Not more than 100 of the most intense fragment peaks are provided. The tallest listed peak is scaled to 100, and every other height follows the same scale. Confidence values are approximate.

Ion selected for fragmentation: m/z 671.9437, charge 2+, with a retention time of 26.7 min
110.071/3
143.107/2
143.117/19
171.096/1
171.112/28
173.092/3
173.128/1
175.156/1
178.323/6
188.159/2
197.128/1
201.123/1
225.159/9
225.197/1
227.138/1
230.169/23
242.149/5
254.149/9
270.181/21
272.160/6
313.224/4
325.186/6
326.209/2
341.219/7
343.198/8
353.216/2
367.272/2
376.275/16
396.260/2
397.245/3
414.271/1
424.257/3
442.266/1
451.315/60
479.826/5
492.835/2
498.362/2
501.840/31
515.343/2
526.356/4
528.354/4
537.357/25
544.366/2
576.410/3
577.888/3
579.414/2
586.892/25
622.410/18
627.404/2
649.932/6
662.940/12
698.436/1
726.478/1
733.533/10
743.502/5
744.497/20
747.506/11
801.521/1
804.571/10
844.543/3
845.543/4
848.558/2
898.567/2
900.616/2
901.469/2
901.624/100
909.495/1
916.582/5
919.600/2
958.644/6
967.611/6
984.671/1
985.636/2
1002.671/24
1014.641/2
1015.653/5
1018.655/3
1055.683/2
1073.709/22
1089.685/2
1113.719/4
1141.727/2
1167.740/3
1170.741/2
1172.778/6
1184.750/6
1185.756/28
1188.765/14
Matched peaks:
- 376.28: y1 +K[TMT6plex]
- 733.53: y2 +K[TMT6plex]
- 804.57: y3 +A
- 901.62: y4 +P
- 451.32: y4++
- 1002.67: y5 +T
- 501.84: y5++
- 1073.71: y6 +A
- 537.36: y6++
- 1172.78: y7 +V
- 586.89: y7++
- 622.41: y8++ +A
- 171.11: b2 +VA
- 270.18: b3 +V
- 341.22: b4 +A
- 442.27: b5 +T
- 967.61: b8 +PAK[TMT6plex]
- 985.64: y5-NH3
- 492.84: y5-H2O++
- 528.35: y6-H2O++
- 577.89: y7-H2O++
- 424.26: b5-H2O
- 143.12: a2
- 313.22: a4
- 414.27: a5
- 662.94: prec-H2O++
- 173.09: internal-AT
- 242.15: internal-AVA
- 254.15: internal-VAT-H2O
- 272.16: internal-VAT
- 343.20: internal-AVAT
- 526.36: internal-PAK[TMT6plex]
- 627.40: internal-TPAK[TMT6plex]
- 230.17: tag ion
Best candidate: VAVATPAK[TMT6plex]K[TMT6plex] - very high
Elemental formula: C56[13C]8H113N13[15N]2O15
Mass error: -1.6 ppm
From protein: Nucleolin (NCL, P19338)
Position in protein: 72-80
Protein's organism: Homo sapiens
Residues whose order the peaks leave open: none

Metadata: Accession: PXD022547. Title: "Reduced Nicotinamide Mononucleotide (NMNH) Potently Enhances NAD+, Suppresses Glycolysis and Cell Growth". The sample analysed here came from Homo sapiens. Conditions of this sample: material: cultured cells. Proteins were proteolysed with trypsin. For these measurements the instrument was Orbitrap Fusion Lumos and fragmentation was done by HCD.